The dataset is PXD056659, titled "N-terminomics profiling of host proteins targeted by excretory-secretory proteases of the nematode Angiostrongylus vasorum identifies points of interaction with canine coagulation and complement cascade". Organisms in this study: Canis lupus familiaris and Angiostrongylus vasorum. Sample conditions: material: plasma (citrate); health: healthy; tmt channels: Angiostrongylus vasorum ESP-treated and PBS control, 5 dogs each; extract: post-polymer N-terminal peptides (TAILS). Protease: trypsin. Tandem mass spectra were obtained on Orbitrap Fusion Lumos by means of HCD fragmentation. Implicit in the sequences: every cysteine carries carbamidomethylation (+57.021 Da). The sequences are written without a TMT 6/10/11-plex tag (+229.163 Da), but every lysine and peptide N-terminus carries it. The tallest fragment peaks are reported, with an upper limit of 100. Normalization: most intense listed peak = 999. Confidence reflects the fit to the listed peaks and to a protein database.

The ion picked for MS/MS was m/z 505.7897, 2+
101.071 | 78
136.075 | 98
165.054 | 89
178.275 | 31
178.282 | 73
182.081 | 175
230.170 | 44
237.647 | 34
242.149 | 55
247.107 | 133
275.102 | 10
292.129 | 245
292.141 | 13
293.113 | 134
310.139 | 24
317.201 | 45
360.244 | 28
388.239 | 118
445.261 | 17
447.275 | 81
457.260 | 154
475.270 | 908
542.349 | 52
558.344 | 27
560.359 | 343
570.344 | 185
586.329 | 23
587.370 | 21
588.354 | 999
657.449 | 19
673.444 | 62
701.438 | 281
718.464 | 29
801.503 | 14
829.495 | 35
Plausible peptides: {"SASILQY": "99%"}
Modified residues: only the fixed ones; Chemical formula: C43[13C]4H76N9[15N]O14; Calculated mass: 1009.5647 Da; Intensity explained: 88%; Observed mass: 1009.565 Da; Peptide ends: one end was not made by the enzyme; Stretches of unproven order: none
Fragment ions:
* 101.071 = immonium Q
* 136.075 = immonium Y
* 182.081 = y1
* 230.170 = cleaved tag
* 242.149 = internal-LQ
* 292.129 = y2-H2O
* 293.113 = y2-NH3
* 310.139 = y2
* 317.201 = b1
* 360.244 = a2
* 388.239 = b2
* 447.275 = a3
* 457.260 = b3-H2O
* 475.270 = b3
* 560.359 = a4
* 570.344 = b4-H2O
* 588.354 = b4
* 673.444 = a5
* 701.438 = b5
* 801.503 = a6
* 829.495 = b6